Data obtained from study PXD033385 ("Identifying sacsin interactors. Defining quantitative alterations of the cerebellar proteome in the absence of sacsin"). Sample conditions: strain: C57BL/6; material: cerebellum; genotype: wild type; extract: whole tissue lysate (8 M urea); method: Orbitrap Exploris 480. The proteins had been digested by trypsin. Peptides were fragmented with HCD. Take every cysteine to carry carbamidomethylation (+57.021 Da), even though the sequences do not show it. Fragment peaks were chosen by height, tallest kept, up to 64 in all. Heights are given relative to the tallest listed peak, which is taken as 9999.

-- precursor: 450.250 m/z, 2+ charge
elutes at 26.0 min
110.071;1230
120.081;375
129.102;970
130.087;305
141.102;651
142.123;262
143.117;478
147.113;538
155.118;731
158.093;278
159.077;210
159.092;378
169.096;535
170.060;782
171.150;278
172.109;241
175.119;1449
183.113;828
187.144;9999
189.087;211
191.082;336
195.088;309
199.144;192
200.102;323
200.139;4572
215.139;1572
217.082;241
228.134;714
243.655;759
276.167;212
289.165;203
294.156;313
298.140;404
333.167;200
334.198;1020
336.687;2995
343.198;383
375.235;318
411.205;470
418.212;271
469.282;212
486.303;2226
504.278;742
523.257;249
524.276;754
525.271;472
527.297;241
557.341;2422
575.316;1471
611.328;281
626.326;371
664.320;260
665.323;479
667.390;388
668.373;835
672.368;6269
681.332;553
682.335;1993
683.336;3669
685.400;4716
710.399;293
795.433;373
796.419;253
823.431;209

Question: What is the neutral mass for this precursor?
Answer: It is 898.485 Da, since (m/z − 1.00728) × 2 gives that value.

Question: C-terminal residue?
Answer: R (arginine).

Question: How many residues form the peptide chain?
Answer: The peptide is 8 residues long.

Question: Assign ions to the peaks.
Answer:
175.119 → y1
375.235 → y3
504.278 → y4
575.316 → y5
672.368 → y6
336.687 → y6++
228.134 → b2
525.271 → b5
158.093 → y1-NH3
200.139 → a2
298.140 → int. PAE

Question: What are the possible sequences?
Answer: NLPAEISR
How sure: 99%
Looks chimeric with: TLQAPLTR (2+), giving b2 215.139, y2 276.167, b3 343.198, y4 486.303, y5 557.341, y6 685.400